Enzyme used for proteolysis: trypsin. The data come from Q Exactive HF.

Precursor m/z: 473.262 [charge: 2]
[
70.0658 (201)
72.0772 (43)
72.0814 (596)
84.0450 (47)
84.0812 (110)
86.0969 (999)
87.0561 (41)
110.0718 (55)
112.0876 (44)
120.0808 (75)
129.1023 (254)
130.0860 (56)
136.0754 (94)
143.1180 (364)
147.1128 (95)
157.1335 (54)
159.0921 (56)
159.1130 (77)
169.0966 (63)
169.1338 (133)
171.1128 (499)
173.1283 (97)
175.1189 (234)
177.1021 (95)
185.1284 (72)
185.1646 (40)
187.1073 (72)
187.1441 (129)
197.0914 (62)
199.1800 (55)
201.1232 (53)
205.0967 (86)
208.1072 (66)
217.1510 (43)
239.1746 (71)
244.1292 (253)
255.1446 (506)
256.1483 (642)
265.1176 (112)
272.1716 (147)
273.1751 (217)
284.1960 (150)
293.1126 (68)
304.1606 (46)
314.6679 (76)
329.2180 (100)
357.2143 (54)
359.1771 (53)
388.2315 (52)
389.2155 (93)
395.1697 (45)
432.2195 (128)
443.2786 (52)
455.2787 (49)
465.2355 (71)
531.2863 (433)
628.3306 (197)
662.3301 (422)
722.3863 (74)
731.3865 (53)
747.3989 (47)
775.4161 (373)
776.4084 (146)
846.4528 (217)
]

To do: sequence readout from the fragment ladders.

The precursor at m/z 473.262 with charge 2+ has a neutral mass of 944.509 Da.

Start at 19.018 (water plus a proton) and follow the y series from the C-terminus:
y1 175.1189: +156.1011 = R
y2 304.1606: +129.0417 = E
y3 432.2195: +128.0589 = Q
y4 531.2863: +99.0668 = V
y5 662.3301: +131.0438 = M
y6 775.4161: +113.0860 = L/I
y7 846.4528: +71.0367 = A
Whole peptide (MH+) minus the last y ion: 99.06 = V

b series, read from the N-terminus, beginning at a proton (1.007):
b2 171.1128: +170.1055 = a gap, perhaps A + V, or G + L/I
b3 284.1960: +113.0832 = L/I

The sequence assigned to this spectrum is VALMVQER, and its computed mass is 944.511 Da. Note that the steps do not separate L from I.

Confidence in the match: confident, 99%
What each peak is: 86.0969 [imm(L/I)] | 72.0814 [imm(V)] | 171.1128 [b2+] | 531.2863 [y4+] | 662.3301 [y5+] | 775.4161 [y6+] | 143.1180 [a2+] | 175.1189 [y1+] | 846.4528 [y7+] | 284.1960 [b3+] | 776.4084 [y6+ isotope] | 432.2195 [y3+] | 185.1284 [AL internal] | 157.1335 [AL-CO internal] | 359.1771 [MVQ internal] | 84.0450 [imm(E-H2O)] | 304.1606 [y2+] | 112.0876 [imm(R-NH3)]